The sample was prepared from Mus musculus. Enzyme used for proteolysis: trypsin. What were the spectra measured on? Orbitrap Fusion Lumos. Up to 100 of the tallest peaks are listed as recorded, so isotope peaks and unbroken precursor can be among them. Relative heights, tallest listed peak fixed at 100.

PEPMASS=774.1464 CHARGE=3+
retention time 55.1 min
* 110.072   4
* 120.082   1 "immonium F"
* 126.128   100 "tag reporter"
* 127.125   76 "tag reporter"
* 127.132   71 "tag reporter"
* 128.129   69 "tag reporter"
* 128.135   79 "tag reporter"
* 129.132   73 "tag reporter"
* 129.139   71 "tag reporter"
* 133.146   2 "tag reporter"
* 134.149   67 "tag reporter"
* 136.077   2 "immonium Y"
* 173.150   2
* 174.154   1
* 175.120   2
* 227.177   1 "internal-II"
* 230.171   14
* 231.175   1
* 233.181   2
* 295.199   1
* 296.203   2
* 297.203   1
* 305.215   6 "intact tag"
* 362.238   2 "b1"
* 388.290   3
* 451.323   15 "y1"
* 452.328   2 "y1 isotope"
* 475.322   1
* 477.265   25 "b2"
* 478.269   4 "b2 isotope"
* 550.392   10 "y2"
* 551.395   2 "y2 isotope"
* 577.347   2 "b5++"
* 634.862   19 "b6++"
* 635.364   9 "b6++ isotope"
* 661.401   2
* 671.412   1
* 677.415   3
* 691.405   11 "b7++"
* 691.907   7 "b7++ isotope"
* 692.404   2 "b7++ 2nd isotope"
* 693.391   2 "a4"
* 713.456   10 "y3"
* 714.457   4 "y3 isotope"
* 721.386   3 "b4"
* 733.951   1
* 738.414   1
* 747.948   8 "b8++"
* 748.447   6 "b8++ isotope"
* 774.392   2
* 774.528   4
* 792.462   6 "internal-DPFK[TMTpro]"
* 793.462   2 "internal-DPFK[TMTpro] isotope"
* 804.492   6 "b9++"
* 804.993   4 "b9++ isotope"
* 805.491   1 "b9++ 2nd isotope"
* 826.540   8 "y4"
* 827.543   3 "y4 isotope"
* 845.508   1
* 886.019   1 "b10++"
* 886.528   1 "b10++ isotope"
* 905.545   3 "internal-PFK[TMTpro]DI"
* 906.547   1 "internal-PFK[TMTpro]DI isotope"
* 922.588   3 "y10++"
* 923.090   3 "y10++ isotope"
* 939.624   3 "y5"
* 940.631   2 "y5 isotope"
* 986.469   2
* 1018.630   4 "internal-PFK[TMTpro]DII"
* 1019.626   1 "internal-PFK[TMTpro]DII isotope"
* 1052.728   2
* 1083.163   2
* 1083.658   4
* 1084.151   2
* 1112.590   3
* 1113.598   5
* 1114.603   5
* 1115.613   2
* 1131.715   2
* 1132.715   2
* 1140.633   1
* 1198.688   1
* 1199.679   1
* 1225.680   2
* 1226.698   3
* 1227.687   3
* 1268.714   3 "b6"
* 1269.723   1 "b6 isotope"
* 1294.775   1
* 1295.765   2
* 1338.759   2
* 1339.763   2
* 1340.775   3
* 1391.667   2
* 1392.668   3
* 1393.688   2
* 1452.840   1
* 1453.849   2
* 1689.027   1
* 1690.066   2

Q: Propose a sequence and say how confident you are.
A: [TMTpro]-GDPFK[TMTpro]DIILYVK[TMTpro]
Confidence in the match: secure, 99%
Other possibilities: none

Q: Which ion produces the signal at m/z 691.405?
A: The ion b7++ accounts for m/z 691.405: the first 7 residues (GDPFKDI), charge 2+.